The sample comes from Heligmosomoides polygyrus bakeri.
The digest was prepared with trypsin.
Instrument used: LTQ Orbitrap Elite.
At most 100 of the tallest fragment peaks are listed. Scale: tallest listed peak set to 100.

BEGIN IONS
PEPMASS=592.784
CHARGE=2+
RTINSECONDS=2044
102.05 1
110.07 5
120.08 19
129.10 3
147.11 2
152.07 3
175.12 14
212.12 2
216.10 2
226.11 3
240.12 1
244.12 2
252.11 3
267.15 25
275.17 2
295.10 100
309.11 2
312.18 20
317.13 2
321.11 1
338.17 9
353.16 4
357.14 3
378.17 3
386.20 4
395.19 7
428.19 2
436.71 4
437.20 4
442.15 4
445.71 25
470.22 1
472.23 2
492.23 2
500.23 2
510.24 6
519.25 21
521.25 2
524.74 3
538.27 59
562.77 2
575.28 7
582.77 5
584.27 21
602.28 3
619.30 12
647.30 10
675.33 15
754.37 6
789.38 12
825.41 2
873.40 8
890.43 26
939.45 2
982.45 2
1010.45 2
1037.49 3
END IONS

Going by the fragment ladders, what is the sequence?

Given a precursor m/z of 592.784 and a charge of 2+, the neutral mass equals 1183.553 Da.

y ions, from the C-terminus, starting at water plus a proton (19.018):
y1 175.12: +156.10 = R
y2 312.18: +137.06 = H
y4 538.27: +226.09 = possibly E + P
y5 675.33: +137.06 = H
y6 789.38: +114.05 = N
y7 890.43: +101.05 = T
y8 1037.49: +147.06 = F
From the end of the y ladder to the whole peptide (MH+): 147.07 = F

From the N-terminus, the b series, with one proton (1.007) as its origin:
b? 510.24: +509.23 = a gap (residues unknown)
b? 647.30: +137.06 = H
b? 873.40: +226.10 = possibly E + P
b? 1010.45: +137.05 = H
Delta (MH+ - H2O - last b): 156.10 = R

Reading, N- to C-terminus: FFTNH[gap 226.10]HR (unresolved stretches are given as masses).

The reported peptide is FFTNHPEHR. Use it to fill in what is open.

Gap 226.10 -> PE (226.095)
Its calculated mass is 1183.552 Da, and the precursor gives 1183.553.

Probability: 99%
Peak assignments:
m/z 538.27: y4
m/z 890.43: y7
m/z 445.71: y7 2+
m/z 267.15: a2
m/z 584.27: parent-NH3 2+
m/z 519.25: y8 2+
m/z 312.18: y2
m/z 120.08: imm. F
m/z 675.33: y5
m/z 175.12: y1
m/z 619.30: a5
m/z 789.38: y6
m/z 647.30: b5
m/z 338.17: y5 2+
m/z 873.40: b7
m/z 395.19: y6 2+
m/z 510.24: b4
m/z 110.07: imm. H
m/z 353.16: internal TNH
m/z 436.71: y7-H2O 2+
m/z 1037.49: y8
m/z 1010.45: b8
m/z 521.25: y4-NH3
m/z 982.45: a8
m/z 492.23: b4-H2O
m/z 500.23: internal FTNH
m/z 428.19: b7-H2O 2+
m/z 102.05: imm. E